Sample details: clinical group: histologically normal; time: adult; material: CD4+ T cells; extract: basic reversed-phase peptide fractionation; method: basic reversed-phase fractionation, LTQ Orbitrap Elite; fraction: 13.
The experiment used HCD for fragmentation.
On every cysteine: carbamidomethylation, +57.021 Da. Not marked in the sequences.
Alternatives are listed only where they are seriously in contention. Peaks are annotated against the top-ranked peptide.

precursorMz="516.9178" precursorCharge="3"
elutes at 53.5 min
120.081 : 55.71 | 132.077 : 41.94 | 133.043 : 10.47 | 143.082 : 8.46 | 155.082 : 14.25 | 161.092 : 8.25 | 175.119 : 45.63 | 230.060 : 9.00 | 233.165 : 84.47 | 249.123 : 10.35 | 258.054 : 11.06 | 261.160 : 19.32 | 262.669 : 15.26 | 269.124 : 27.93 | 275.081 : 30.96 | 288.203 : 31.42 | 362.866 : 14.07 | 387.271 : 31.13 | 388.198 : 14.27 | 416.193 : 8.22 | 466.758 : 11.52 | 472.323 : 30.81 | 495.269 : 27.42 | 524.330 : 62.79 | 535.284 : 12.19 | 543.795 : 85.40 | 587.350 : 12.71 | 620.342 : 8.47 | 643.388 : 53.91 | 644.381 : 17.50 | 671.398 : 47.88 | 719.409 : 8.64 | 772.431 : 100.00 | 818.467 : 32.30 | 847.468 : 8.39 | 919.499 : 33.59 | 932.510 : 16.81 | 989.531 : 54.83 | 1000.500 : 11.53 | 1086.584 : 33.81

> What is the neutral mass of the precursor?
Computed: 1547.732 Da. Method: (m/z − 1.00728) × 3.

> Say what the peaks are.
y1 +R	175.119
y2 +L	288.203
y3 +V	387.271
y4 +H	524.330
y4^2	262.669
y5 +F	671.398
y6 +F	818.467
y7 +N	932.510
y7^2	466.758
y8 +G	989.531
y8^2	495.269
y9 +P	1086.584
y9^2	543.795
b2 +NC	275.081
y9-17^2	535.284
b2-17	258.054
int PG	155.082
int PGN	269.124
int PGNF	416.193
Imm-F	120.081
Imm-C(cam)	133.043

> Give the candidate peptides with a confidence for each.
NCSTPGNFFHVLR [firm]

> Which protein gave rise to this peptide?
2-oxoglutarate dehydrogenase complex component E1 (OGDH, Q02218), residues 831 to 843.

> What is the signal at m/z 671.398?
The ion observed at m/z 671.398 is y5. It represents the last 5 residues (FHVLR), charge 1+.